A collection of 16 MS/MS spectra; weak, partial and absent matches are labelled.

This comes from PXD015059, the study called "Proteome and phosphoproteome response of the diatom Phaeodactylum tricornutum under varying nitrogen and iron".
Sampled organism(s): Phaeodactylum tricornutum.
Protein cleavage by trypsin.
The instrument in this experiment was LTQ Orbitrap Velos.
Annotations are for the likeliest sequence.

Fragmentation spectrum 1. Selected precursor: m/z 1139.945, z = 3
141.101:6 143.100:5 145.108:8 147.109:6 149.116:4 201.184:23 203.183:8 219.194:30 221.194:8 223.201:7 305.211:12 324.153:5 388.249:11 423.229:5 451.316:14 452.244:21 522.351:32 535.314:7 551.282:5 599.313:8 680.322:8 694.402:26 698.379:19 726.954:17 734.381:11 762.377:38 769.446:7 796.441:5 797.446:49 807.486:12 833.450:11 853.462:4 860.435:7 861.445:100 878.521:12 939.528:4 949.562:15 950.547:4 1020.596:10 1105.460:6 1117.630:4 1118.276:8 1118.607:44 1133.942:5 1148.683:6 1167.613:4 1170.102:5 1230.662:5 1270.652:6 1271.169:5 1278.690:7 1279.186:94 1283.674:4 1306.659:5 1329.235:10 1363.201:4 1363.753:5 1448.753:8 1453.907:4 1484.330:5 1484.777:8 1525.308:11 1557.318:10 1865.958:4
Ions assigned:
y1 +K[iTRAQ8plex] 451.316
y2 +A 522.351
y4 +GD 694.402
y5 +I 807.486
y6 +A 878.521
y7 +A 949.562
y8 +A 1020.596
y9²⁺ +K[iTRAQ8plex] 726.954
y12²⁺ +YFD 939.528
y17²⁺ 1230.662
y18²⁺ +P 1279.186
b1 +[iTRAQ8plex]-M[Oxidation] 452.244
b2 +F 599.313
b3 +Y 762.377
b4 +V 861.445
b8 1283.674
b16²⁺ 1270.652
b2-CH4SO 535.314
b3-CH4SO 698.379
b4-CH4SO 797.446
a3 734.381
a4 833.450
prec-CH4SO³⁺ 1118.607
prec-H2O³⁺ 1133.942
internal PPE 324.153
internal PPEVQ 551.282
internal PPEVQE 680.322
tag ion 305.211
Sequence: [iTRAQ8plex]-M[Oxidation]FYVPPEVQEYFDK[iTRAQ8plex]AAAIGDAK[iTRAQ8plex] (99%)
Calculated monoisotopic mass: 3416.8094 Da; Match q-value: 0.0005; Source protein: transketolase (PHATRDRAFT_29260, B7G5R3); Taxon: Phaeodactylum tricornutum

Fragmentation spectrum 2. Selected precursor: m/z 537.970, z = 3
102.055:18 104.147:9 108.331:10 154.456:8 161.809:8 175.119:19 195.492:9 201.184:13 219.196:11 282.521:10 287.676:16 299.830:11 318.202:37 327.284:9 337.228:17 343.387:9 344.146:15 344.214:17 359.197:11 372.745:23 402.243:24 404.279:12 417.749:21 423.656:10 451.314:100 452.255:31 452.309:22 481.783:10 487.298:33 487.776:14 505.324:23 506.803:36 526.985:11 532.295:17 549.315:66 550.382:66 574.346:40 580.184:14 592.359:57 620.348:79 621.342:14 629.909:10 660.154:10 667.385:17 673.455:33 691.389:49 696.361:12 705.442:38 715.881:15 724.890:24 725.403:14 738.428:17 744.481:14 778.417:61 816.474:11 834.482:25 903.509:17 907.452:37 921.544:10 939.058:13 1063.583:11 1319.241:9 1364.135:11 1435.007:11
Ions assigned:
y1 +R 175.119
y3 +VQ 402.243
y4 +F 549.315
y5 +A 620.348
y6 +A 691.389
y7 +S 778.417
y8 +E 907.452
b2 +[iTRAQ8plex]-TV 505.324
b3 +S 592.359
b4 +L 705.442
b5 +E 834.482
b8 +SAA 1063.583
b3-H2O 574.346
b5-H2O 816.474
b6-H2O 903.509
prec-NH3³⁺ 532.295
immonium E 102.055
Sequence: [iTRAQ8plex]-TVSLESAAFVQR (98%)
Calculated monoisotopic mass: 1610.8935 Da; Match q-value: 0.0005; Source protein: Carnitine o-acetyltransferase (CAT2, B7G5X2); Taxon: Phaeodactylum tricornutum

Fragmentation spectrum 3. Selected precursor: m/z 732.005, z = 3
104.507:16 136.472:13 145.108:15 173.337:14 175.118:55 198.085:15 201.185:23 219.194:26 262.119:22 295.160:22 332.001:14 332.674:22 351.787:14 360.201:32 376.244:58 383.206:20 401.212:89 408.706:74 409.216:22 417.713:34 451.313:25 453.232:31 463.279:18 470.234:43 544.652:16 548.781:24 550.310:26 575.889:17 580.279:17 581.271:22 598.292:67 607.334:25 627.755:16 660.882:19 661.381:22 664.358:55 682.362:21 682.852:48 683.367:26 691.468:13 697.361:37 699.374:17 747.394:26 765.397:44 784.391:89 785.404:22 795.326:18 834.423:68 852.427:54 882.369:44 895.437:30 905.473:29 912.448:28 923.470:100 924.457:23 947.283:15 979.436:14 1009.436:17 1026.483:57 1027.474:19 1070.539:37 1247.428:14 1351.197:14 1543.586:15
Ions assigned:
y1 +R 175.118
y3 +PE 401.212
y6 +VQS[Phospho] 795.326
y7 +S 882.369
b1 +[iTRAQ8plex]-A 376.244
b2 +S 463.279
b3 +S 550.310
b4 +G 607.334
b5 +G 664.358
b6 +T 765.397
b7 +S 852.427
b8 +A 923.470
b9 +F 1070.539
y3-H2O 383.206
y4-H3PO4 470.234
y5-H3PO4 598.292
y6-H3PO4 697.361
y7-H3PO4 784.391
y8-H3PO4 912.448
y9-H3PO4 1026.483
y10-NH3²⁺ 627.755
b6-H2O 747.394
b7-H2O 834.423
b8-H2O 905.473
internal FN 262.119
Sequence: [iTRAQ8plex]-ASSGGTSAFNQSVQS[Phospho]PER (99%)
Calculated monoisotopic mass: 2193.0006 Da; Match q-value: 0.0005; Source protein: C2 DOCK-type domain-containing protein (PTTT1_LOCUS44131, A0A8J9SF80); Taxon: Phaeodactylum tricornutum

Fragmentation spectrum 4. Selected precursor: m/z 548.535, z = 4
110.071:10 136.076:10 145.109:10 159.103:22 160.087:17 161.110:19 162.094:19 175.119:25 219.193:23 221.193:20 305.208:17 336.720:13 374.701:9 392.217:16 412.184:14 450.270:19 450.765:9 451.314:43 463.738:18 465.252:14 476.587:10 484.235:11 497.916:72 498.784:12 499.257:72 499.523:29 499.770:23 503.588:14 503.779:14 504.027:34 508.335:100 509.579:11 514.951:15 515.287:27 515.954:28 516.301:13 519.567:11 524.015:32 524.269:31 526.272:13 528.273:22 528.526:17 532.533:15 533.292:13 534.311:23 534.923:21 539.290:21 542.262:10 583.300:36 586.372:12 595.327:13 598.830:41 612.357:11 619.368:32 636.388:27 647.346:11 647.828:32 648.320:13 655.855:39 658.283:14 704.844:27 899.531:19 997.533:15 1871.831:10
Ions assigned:
y1 +K[iTRAQ8plex] 451.314
y2 +G 508.335
y3 +Q 636.388
y4²⁺ +M[Oxidation] 392.217
b5²⁺ 463.738
b6²⁺ +A 499.257
b8²⁺ +PA 583.300
b10²⁺ +EN 704.844
y3-NH3 619.368
b6-H3PO4 899.531
b6-H3PO4²⁺ 450.270
b8-H3PO4²⁺ 534.311
b9-H3PO4²⁺ 598.830
b10-H3PO4²⁺ 655.855
prec-CH4SO⁴⁺ 532.533
tag ion 305.208
Sequence: [iTRAQ8plex]-RIS[Phospho]ANAPAENM[Oxidation]QGK[iTRAQ8plex] (99%)
Calculated monoisotopic mass: 2190.1078 Da; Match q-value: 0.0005; Source protein: Vacuolar membrane-associated protein Iml1 N-terminal domain-containing protein (PHATRDRAFT_48390, B7G6Z0); Taxon: Phaeodactylum tricornutum

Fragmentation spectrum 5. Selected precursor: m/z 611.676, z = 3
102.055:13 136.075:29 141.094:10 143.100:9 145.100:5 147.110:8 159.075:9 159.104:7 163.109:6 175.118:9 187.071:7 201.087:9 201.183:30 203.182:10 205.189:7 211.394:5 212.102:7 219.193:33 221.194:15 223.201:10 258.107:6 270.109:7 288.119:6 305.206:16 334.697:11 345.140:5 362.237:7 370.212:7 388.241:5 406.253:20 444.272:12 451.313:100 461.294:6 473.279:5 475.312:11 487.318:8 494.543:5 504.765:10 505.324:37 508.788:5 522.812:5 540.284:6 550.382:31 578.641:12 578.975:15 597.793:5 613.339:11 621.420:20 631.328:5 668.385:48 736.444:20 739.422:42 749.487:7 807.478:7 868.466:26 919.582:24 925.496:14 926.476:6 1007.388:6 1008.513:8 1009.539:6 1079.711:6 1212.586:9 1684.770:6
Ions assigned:
y1 +K[iTRAQ8plex] 451.313
y2 +V 550.382
y3 +A 621.420
y4 +D 736.444
y5 +A 807.478
b1 +[iTRAQ8plex]-T 406.253
b2 +V 505.324
b3 +Y 668.385
b4 +A 739.422
b5 +E 868.466
b6 +G 925.496
b9 +TAD 1212.586
b2-H2O 487.318
b7-H2O 1008.513
internal GT 159.075
internal EG 187.071
internal AE 201.087
internal AEG 258.107
internal EGT 288.119
internal GTAD 345.140
immonium E 102.055
immonium Y 136.075
Sequence: [iTRAQ8plex]-TVYAEGTADAVK[iTRAQ8plex] (99%)
Calculated monoisotopic mass: 1832.0141 Da; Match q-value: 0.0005; Source protein: 4-hydroxy-tetrahydrodipicolinate reductase (PTTT1_LOCUS26405, A0A8J9SAJ4); Taxon: Phaeodactylum tricornutum

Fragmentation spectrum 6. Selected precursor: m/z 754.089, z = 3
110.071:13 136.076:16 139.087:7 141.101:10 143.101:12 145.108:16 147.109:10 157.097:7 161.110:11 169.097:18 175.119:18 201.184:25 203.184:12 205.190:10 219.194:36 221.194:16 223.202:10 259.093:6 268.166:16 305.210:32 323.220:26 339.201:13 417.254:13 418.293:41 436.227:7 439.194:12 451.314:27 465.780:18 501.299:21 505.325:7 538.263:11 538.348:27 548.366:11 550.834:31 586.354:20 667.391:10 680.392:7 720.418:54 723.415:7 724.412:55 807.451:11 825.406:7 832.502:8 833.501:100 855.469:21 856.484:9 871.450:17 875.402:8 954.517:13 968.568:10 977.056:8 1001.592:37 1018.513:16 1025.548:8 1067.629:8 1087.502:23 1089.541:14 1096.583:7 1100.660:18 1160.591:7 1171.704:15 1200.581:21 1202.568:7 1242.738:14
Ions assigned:
y1 +K[iTRAQ8plex] 451.314
y2 +S 538.348
y3 +E 667.391
y4 +G 724.412
y5 +M[Oxidation] 871.450
y5²⁺ 436.227
y6 +F 1018.513
y7 +A 1089.541
y8 +A 1160.591
b1 +[iTRAQ8plex]-L 418.293
b2 +S 505.325
b4 +SQ 720.418
b5 +I 833.501
b7 +PA 1001.592
b8 +V 1100.660
b9 +A 1171.704
b10 +A 1242.738
y5-CH4SO 807.451
y6-CH4SO 954.517
y7-CH4SO 1025.548
internal PA-CO 141.101
internal PA 169.097
internal PAV 268.166
internal QIP 339.201
tag ion 305.210
Sequence: [iTRAQ8plex]-LSSQIPAVAAFM[Oxidation]GESK[iTRAQ8plex] (99%)
Calculated monoisotopic mass: 2259.2394 Da; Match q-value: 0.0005; Source protein: DUF2267 domain-containing protein (PTTT1_LOCUS55630, A0A8J9TGE1); Taxon: Phaeodactylum tricornutum

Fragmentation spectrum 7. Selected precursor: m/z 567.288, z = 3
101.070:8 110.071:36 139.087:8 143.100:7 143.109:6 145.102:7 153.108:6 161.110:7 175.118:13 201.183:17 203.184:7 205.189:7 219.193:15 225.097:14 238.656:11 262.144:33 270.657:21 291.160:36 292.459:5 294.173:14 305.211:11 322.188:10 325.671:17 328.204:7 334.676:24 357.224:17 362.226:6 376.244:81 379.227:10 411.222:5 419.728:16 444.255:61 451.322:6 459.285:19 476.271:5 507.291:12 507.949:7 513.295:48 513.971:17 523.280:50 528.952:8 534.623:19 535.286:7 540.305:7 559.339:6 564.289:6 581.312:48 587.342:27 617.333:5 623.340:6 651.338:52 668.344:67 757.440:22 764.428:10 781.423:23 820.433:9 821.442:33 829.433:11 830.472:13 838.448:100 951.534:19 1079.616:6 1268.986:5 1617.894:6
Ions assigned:
y1 +R 175.118
b1 +[iTRAQ8plex]-A 376.244
b2 +M[Oxidation] 523.280
b3 +Q 651.338
b4 +L 764.428
b5 +G 821.442
b9²⁺ 623.340
y3-H3PO4 357.224
y4-H3PO4 444.255
y5-H3PO4 581.312
y5-H3PO4²⁺ 291.160
y6-H3PO4 668.344
y6-H3PO4²⁺ 334.676
y7-H3PO4 781.423
y8-H3PO4 838.448
y8-H3PO4²⁺ 419.728
y9-H3PO4 951.534
y9-H3PO4²⁺ 476.271
y10-H3PO4²⁺ 540.305
b2-CH4SO 459.285
b3-CH4SO 587.342
b5-CH4SO 757.440
prec-H3PO4³⁺ 534.623
internal SH 225.097
immonium Q 101.070
immonium H 110.071
tag ion 305.211
Sequence: [iTRAQ8plex]-AM[Oxidation]QLGLSHSLS[Phospho]R (90%); else [iTRAQ8plex]-AM[Oxidation]QLGLSHS[Phospho]LSR (10%)
Calculated monoisotopic mass: 1698.8431 Da; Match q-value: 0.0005; Source protein: Nop domain-containing protein (PHATRDRAFT_19552, B7FW92); Taxon: Phaeodactylum tricornutum

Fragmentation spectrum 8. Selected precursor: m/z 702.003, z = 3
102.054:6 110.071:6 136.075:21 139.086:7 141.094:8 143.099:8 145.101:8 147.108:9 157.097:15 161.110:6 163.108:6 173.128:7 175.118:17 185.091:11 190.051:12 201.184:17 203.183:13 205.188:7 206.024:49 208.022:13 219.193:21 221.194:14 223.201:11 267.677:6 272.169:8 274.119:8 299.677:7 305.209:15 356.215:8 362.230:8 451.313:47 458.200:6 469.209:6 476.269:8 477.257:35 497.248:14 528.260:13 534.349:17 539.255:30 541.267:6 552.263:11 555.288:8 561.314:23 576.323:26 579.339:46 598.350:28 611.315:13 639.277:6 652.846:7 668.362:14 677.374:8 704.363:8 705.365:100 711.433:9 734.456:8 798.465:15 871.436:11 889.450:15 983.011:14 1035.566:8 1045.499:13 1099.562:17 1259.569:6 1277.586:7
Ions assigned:
y1 +K[iTRAQ8plex] 451.313
y2 +M[Oxidation] 598.350
y2²⁺ 299.677
y3 +L 711.433
y3²⁺ 356.215
y4 +S 798.465
b1 +[iTRAQ8plex]-G 362.230
b2 +D 477.257
b3 +V 576.323
b4 +E 705.365
b6 +PS 889.450
y2-CH4SO 534.349
y2-CH4SO²⁺ 267.677
b6-H2O 871.436
b8-H3PO4 1045.499
a4 677.374
immonium E 102.054
immonium Y 136.075
tag ion 305.209
Sequence: [iTRAQ8plex]-GDVEPSSS[Phospho]YSLM[Oxidation]K[iTRAQ8plex] (50%); else [iTRAQ8plex]-GDVEPSS[Phospho]SYSLM[Oxidation]K[iTRAQ8plex] (40%)
Source protein: Uncharacterized protein (PTTT1_LOCUS46779, A0A8J9SF28); Taxon: Phaeodactylum tricornutum

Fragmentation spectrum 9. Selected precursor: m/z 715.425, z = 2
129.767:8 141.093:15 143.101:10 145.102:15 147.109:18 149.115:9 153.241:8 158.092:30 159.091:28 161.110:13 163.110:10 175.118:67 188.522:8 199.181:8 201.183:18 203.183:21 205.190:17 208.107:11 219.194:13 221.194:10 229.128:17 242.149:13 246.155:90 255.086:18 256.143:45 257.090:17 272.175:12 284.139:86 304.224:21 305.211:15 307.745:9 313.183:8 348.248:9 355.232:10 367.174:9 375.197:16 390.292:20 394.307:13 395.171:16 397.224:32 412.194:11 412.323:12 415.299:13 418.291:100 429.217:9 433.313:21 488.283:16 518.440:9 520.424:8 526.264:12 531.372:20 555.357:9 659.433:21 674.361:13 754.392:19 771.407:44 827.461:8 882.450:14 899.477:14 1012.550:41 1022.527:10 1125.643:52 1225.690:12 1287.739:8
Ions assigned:
y1 +R 175.118
y2 +A 246.155
y3 +E 375.197
y4 +L 488.283
y5 +W 674.361
y6 +P 771.407
y7 +Q 899.477
y8 +L 1012.550
b1 +[iTRAQ8plex]-L 418.291
b2 +L 531.372
b3 +Q 659.433
y1-NH3 158.092
y2-NH3 229.128
y6-NH3 754.392
y7-NH3 882.450
a1 390.292
internal LQ 242.149
internal PW-CO 256.143
internal PW 284.139
internal PWL 397.224
internal QPW 412.194
internal PWLE 526.264
immonium W 159.091
tag ion 305.211
Sequence: [iTRAQ8plex]-LLQPWLEAR (99%)
Calculated monoisotopic mass: 1428.8396 Da; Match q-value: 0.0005; Source protein: Clathrin heavy chain (CHC, B7G4Y3); Taxon: Phaeodactylum tricornutum

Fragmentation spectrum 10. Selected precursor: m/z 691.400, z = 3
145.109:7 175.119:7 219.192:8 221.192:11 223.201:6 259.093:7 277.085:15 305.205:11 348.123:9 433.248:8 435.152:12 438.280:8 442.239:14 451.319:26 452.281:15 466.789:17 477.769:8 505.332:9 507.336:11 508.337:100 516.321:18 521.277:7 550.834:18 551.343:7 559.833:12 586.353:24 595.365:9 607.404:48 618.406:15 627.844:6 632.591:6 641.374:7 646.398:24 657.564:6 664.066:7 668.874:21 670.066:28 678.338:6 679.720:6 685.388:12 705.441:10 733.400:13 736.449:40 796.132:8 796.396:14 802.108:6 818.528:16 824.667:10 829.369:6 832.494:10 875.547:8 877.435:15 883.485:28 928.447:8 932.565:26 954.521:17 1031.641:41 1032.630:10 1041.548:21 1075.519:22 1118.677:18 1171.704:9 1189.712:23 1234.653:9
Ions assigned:
y1 +K[iTRAQ8plex] 451.319
y2 +G 508.337
y3 +V 607.404
y4 +E 736.449
y5 +M[Oxidation] 883.485
y5²⁺ 442.239
y6 +A 954.521
y6²⁺ 477.769
y7 +S 1041.548
y7²⁺ 521.277
y10²⁺ +GGV 627.844
b2 +[iTRAQ8plex]-SI 505.332
b3 +L 618.406
b4 +S 705.441
b5 +L 818.528
b6 +G 875.547
b7 +G 932.565
b8 +V 1031.641
b9 +S 1118.677
b10 +A 1189.712
y5-H2O²⁺ 433.248
b10-H2O 1171.704
prec-CH4SO³⁺ 670.066
prec-H2O³⁺ 685.388
internal M[Oxidation]E 277.085
internal AM[Oxidation]E 348.123
internal SAM[Oxidation]E 435.152
Sequence: [iTRAQ8plex]-SILSLGGVSAM[Oxidation]EVGK[iTRAQ8plex] (99%)
Calculated monoisotopic mass: 2071.1809 Da; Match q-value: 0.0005; Source protein: Uncharacterized protein (PTTT1_LOCUS53899, A0A8J9SY44); Taxon: Phaeodactylum tricornutum

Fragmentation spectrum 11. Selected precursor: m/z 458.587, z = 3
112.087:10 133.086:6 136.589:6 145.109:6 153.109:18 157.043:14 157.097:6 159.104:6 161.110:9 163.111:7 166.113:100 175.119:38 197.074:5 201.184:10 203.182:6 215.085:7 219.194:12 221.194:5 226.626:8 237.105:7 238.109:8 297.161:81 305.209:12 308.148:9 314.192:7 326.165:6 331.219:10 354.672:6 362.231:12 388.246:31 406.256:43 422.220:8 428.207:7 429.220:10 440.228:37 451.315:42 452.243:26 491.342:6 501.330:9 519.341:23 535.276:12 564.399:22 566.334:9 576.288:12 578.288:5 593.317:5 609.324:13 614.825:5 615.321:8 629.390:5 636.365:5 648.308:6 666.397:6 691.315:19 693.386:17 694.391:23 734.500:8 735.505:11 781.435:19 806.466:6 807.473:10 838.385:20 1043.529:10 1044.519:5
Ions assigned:
y1 +R 175.119
y2 +R 331.219
y2²⁺ 166.113
y4 +FD 593.317
y4²⁺ 297.161
y5²⁺ +D 354.672
y6²⁺ +F 428.207
b1 +[iTRAQ8plex]-T 406.256
b2 +I 519.341
b4 +FD 781.435
b6 +FD 1043.529
y2-NH3 314.192
y3-NH3 429.220
y4-NH3 576.288
y5-NH3 691.315
y6-NH3 838.385
b2-H2O 501.330
a2 491.342
immonium R-NH3 112.087
tag ion 305.209
Sequence: [iTRAQ8plex]-TIFDFDRR (99%)
Calculated monoisotopic mass: 1372.7406 Da; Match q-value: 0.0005; Source protein: Uncharacterized protein (PHATRDRAFT_49509, B7GAU8); Taxon: Phaeodactylum tricornutum

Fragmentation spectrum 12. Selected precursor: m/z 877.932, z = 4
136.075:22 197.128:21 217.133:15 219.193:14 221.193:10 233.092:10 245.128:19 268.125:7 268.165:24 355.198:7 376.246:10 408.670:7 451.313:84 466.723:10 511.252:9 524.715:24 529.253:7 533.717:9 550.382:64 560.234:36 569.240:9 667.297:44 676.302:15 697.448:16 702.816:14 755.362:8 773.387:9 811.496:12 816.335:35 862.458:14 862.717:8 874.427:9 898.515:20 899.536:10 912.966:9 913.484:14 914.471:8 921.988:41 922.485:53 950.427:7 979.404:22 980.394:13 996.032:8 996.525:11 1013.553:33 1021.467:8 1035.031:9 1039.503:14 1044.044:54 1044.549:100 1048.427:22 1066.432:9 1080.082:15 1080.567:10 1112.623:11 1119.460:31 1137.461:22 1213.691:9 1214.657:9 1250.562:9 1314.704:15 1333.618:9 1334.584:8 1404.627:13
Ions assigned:
y1 +K[iTRAQ8plex] 451.313
y2 +V 550.382
y3 +F 697.448
y4 +N 811.496
y5 +S 898.515
y6 +D 1013.553
y7 +V 1112.623
y8 +T 1213.691
y9 +T 1314.704
y15²⁺ 921.988
y17²⁺ +PF 1044.044
b1 +[iTRAQ8plex]-A 376.246
b5 816.335
b6 +Y 979.404
b7 +S 1066.432
b8 +A 1137.461
b9 +L 1250.562
y6-NH3 996.525
y15-H2O²⁺ 912.966
y15-NH3²⁺ 913.484
y17-H2O²⁺ 1035.031
b7-H2O 1048.427
b8-H3PO4 1039.503
b8-H2O 1119.460
b10-H2O 1333.618
b11-H2O 1404.627
internal PF-CO 217.133
internal PF 245.128
immonium Y 136.075
y15²⁺ iso1 922.485
y17²⁺ iso1 1044.549
Sequence: [iTRAQ8plex]-ASS[Phospho]GEYSALTAPFPSTGSVTTVDSNFVK[iTRAQ8plex] (50%); else [iTRAQ8plex]-AS[Phospho]SGEYSALTAPFPSTGSVTTVDSNFVK[iTRAQ8plex] (45%); else [iTRAQ8plex]-ASSGEY[Phospho]SALTAPFPSTGSVTTVDSNFVK[iTRAQ8plex] (5%)
Source protein: Uncharacterized protein (PHATRDRAFT_44821, B7FVR9); Taxon: Phaeodactylum tricornutum

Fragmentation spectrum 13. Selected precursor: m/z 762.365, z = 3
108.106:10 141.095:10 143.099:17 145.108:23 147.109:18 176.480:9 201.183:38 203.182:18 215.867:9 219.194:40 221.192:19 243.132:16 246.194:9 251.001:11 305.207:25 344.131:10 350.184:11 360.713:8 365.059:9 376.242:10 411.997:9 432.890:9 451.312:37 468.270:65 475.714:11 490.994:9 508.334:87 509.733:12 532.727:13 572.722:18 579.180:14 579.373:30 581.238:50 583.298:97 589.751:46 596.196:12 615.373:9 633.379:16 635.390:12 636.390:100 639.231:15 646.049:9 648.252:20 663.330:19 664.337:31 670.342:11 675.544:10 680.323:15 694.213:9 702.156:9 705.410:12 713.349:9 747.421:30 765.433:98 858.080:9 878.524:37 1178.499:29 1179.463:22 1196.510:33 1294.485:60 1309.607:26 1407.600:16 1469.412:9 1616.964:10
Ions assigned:
y1 +K[iTRAQ8plex] 451.312
y2 +G 508.334
y3 +A 579.373
y4 +G 636.390
y5 +E 765.433
y6 +I 878.524
b1 +[iTRAQ8plex]-Y 468.270
b2 +D 583.298
b3 +S 670.342
b7 1179.463
b8 +D 1294.485
b9 +L 1407.600
y5-H2O 747.421
b8-H3PO4 1196.510
b9-H3PO4 1309.607
internal IE 243.132
Sequence: [iTRAQ8plex]-YDSS[Phospho]NNNDLIEGAGK[iTRAQ8plex] (90%); else [iTRAQ8plex]-YDS[Phospho]SNNNDLIEGAGK[iTRAQ8plex] (10%)
Calculated monoisotopic mass: 2284.0834 Da; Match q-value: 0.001

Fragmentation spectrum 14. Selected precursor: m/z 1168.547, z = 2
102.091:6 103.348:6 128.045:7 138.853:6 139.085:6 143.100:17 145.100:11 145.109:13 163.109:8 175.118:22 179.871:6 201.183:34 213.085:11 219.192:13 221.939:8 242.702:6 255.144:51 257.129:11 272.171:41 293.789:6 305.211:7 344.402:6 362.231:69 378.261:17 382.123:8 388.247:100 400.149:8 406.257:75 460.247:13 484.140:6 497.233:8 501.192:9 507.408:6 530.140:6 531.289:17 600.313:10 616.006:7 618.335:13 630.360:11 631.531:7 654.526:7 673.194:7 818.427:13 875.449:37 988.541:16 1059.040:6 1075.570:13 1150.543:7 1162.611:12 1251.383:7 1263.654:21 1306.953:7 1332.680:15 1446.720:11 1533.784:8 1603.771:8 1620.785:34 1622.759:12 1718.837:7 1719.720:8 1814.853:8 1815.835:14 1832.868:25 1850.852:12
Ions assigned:
y1 +R 175.118
y2 +P 272.171
y4 +ST 460.247
y5 +A 531.289
y6 +V 630.360
y8 +ST 818.427
y9 +G 875.449
y10 +L 988.541
y11 +S 1075.570
y12 +S 1162.611
y13 +T 1263.654
b1 +[iTRAQ8plex]-T 406.257
b3 +PD 618.335
y2-NH3 255.144
y14-H3PO4 1332.680
y15-H3PO4 1446.720
y17-H3PO4 1620.785
y19-H3PO4 1832.868
a1 378.261
internal PD 213.085
internal PDSSN 501.192
tag ion 305.211
Sequence: [iTRAQ8plex]-TPDSSNS[Phospho]TSSLGSTVASTPR (70%); else [iTRAQ8plex]-TPDS[Phospho]SNSTSSLGSTVASTPR (15%); else [iTRAQ8plex]-TPDSS[Phospho]NSTSSLGSTVASTPR (10%)
Source protein: Uncharacterized protein (PHATRDRAFT_45218, B7FWW0); Taxon: Phaeodactylum tricornutum

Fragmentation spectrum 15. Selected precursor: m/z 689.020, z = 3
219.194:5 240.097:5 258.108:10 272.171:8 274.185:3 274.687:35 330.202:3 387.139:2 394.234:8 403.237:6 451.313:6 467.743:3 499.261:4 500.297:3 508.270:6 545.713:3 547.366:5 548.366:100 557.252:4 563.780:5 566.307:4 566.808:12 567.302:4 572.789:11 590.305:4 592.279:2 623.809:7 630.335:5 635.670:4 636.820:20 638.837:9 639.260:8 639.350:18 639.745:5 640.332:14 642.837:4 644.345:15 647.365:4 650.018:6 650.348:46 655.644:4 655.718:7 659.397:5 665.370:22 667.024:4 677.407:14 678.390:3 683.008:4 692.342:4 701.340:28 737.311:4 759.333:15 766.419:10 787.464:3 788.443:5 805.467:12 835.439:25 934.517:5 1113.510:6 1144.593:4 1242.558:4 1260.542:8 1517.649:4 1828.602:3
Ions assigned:
y1 +K[iTRAQ8plex] 451.313
y2 +P 548.366
y2²⁺ 274.687
y3 +E 677.407
y4 +Q 805.467
y4²⁺ 403.237
y5 +E 934.517
y7²⁺ +PT 566.808
b3 +[iTRAQ8plex]-SSS 566.307
b4 +V 665.370
b5 +T 766.419
b9 1260.542
b11 +QE 1517.649
y3-H2O 659.397
y3-H2O²⁺ 330.202
y4-H2O 787.464
y4-NH3 788.443
y4-H2O²⁺ 394.234
b4-H2O 647.365
b6-H3PO4 835.439
b8-H2O 1113.510
b9-H2O 1242.558
prec-H2O³⁺ 683.008
internal EQ-H2O 240.097
internal EQ 258.108
Sequence: [iTRAQ8plex]-SSSVTS[Phospho]PTEQEPK[iTRAQ8plex] (90%)
Calculated monoisotopic mass: 2064.0238 Da; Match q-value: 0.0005; Source protein: histone acetyltransferase (PHATRDRAFT_54505, B7FZC4); Taxon: Phaeodactylum tricornutum

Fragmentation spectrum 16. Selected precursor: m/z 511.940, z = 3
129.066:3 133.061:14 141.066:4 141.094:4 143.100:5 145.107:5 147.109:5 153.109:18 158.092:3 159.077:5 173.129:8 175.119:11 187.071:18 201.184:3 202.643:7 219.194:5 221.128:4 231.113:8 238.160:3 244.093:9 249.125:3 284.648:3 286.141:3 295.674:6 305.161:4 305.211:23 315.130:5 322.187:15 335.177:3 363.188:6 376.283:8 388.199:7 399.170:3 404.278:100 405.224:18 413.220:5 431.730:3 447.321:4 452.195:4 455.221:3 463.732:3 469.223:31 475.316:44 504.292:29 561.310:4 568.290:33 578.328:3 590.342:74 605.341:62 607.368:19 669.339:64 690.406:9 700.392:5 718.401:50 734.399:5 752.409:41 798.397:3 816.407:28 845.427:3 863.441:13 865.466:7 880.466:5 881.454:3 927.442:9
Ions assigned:
y1 +R 175.119
y2 +F 322.187
y3 +M[Oxidation] 469.223
y4 +V 568.290
y4²⁺ 284.648
y5 +T 669.339
y5²⁺ 335.177
y6 +F 816.407
b1 +[iTRAQ8plex]-V 404.278
b2 +A 475.316
b3 +D 590.342
b4 +Q 718.401
b5 +F 865.466
y1-NH3 158.092
y2-NH3 305.161
y3-CH4SO 405.224
y3-NH3 452.195
y4-CH4SO 504.292
y5-CH4SO 605.341
y6-CH4SO 752.409
y6-H2O 798.397
y7-CH4SO 880.466
y7-NH3 927.442
y7-H2O²⁺ 463.732
b4-H2O 700.392
a1 376.283
a2 447.321
a4 690.406
internal AD-CO 159.077
internal AD 187.071
internal FT-CO 221.128
internal FT-H2O 231.113
internal DQ 244.093
internal FT 249.125
internal ADQ 315.130
tag ion 305.211
Sequence: [iTRAQ8plex]-VADQFTVM[Oxidation]FR (99%)
Calculated monoisotopic mass: 1532.7964 Da; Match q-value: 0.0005